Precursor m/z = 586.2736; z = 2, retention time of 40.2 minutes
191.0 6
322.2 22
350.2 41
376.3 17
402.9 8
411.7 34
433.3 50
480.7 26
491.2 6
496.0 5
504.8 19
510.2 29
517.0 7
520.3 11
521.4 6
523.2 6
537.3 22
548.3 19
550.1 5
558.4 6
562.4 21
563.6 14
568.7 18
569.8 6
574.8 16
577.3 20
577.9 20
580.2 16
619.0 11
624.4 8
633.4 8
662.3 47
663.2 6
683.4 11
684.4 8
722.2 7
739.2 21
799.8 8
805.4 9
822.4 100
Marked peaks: y1 = 376.3, y2 = 433.3, y3 = 548.3, y4 = 662.3, y5 = 822.4, y5^2+ = 411.7, y6^2+ = 504.8, b2 = 350.2, b3 = 510.2, b5 = 739.2, y5-NH3 = 805.4, b5-NH3 = 722.2, a2 = 322.2, prec-H2O^2+ = 577.3, y4 isotope = 663.2
Suggested sequence: YWC(+57.02)NDGK(+229.16) 0.99
Modified residues: carbamidomethylation on C3 and a TMT 6/10/11-plex tag on K7; Molecular formula: C49[13C]4H75N12[15N]O15S; Mass error: -0.4 ppm; Share of listed intensity explained: 61%; Source protein: Lysozyme C (LYZ, P61626); Position in protein: 81-87; Protein's organism: Homo sapiens; Precursor neutral mass: 1170.533 Da; Stretches of unproven order: none

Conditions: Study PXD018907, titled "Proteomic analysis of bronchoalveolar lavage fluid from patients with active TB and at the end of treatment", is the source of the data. The sample analysed here came from Homo sapiens. BALF supernatant filtered, concentrated, albumin/IgG depleted, acetone precipitated, FASP trypsin digestion, TMT 10-plex labelling, pooled, C18 StageTip high-pH fractionation (10 fractions); nanoLC C18, Orbitrap Fusion Lumos, positive DDA SPS-MS3. Sample details: material: bronchoalveolar lavage fluid supernatant; mixed groups: active TB pretreatment and end of treatment in one TMT set; extract: albumin and IgG depleted, C18 StageTip fractionated peptides; fraction: fraction 3. Protein cleavage by trypsin. Instrument = Orbitrap Fusion Lumos; fragmentation = CID. Fragment masses are of low resolution, good to about 0.5 m/z.